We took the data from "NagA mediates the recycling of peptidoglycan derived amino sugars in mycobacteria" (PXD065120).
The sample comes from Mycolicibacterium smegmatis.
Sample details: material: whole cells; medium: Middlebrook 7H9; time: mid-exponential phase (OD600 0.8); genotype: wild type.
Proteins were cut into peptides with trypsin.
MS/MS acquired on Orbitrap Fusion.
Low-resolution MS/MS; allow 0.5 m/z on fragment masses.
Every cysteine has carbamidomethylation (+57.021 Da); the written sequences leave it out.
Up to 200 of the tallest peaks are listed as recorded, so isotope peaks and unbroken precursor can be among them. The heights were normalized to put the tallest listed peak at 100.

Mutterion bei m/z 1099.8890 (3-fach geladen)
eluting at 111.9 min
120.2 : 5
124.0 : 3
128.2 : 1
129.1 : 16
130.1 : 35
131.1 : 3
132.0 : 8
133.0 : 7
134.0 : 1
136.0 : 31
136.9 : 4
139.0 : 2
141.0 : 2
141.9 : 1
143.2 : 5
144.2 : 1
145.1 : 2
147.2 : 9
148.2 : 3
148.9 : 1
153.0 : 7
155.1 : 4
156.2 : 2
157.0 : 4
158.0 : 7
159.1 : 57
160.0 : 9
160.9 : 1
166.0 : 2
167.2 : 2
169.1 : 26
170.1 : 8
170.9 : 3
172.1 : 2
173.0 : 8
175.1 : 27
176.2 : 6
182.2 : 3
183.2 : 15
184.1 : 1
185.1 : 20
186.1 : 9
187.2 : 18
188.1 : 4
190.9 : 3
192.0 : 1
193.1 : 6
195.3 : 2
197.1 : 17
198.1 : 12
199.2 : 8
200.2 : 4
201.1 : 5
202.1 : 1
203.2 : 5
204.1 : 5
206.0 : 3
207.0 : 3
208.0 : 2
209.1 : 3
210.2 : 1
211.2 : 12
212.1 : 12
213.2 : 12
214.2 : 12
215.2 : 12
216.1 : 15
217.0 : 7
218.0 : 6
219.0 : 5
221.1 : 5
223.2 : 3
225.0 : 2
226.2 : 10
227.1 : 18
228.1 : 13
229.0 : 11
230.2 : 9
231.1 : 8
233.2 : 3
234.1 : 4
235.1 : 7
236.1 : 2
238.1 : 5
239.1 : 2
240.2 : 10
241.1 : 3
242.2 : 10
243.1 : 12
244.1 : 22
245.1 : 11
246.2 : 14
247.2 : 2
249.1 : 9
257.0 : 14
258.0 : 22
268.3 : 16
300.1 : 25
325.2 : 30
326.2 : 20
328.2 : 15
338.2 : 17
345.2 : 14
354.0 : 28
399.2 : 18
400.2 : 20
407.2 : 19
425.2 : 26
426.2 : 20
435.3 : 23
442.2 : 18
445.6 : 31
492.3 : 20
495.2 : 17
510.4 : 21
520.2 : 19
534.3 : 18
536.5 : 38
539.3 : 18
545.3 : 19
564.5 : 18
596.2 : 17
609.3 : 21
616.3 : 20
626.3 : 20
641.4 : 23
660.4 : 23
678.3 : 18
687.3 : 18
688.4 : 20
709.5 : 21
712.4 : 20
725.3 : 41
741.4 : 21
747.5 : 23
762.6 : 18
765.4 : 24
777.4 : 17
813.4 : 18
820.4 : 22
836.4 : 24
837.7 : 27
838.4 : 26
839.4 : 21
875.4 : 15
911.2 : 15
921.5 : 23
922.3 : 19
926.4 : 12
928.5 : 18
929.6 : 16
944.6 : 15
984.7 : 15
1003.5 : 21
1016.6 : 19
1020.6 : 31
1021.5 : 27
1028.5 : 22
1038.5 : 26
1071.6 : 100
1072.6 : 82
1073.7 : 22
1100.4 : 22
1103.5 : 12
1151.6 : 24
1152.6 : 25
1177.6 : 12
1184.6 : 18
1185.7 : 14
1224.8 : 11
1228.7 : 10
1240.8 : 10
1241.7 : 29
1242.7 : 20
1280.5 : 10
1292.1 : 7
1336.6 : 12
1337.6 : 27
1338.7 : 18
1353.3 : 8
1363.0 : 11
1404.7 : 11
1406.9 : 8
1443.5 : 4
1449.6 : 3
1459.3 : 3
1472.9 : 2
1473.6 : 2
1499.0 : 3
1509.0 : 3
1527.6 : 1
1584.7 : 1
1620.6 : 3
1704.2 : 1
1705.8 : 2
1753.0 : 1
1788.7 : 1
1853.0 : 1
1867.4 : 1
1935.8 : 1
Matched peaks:
- 147.2: y1+
- 166.0: y3++
- 660.4: y6+
- 747.5: y7+
- 875.4: y8+
- 1071.6: y10+
- 536.5: y10++
- 1184.6: y11+
- 1241.7: y12+
- 1404.7: y13+
- 596.2: b5+
- 725.3: b6+
- 838.4: b7+
- 1038.5: b9+
- 1151.6: b10+
- 1280.5: b11+
- 1337.6: b12+
- 762.6: b13++
- 129.1: y1-H2O+
- 130.1: y1-NH3+
- 242.2: y2-H2O+
- 201.1: a2+
- 338.2: a3+
- 136.0: imm Y
- 159.1: imm W
- 1072.6: y10+ 13C
- 1185.7: y11+ 13C
- 1242.7: y12+ 13C
- 1338.7: b12+ 13C
Best hit: DLHDDEITVLEGWAGELYGIPVQSTIDAIK
Estimated confidence: probable
Mass error: -0.0 ppm
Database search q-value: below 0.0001
From protein: 1-aminocyclopropane-1-carboxylate deaminase (MSMEG_6740, A0R710)
Location: 250-279
Taxon: Mycolicibacterium smegmatis
Measured neutral mass: 3296.645 Da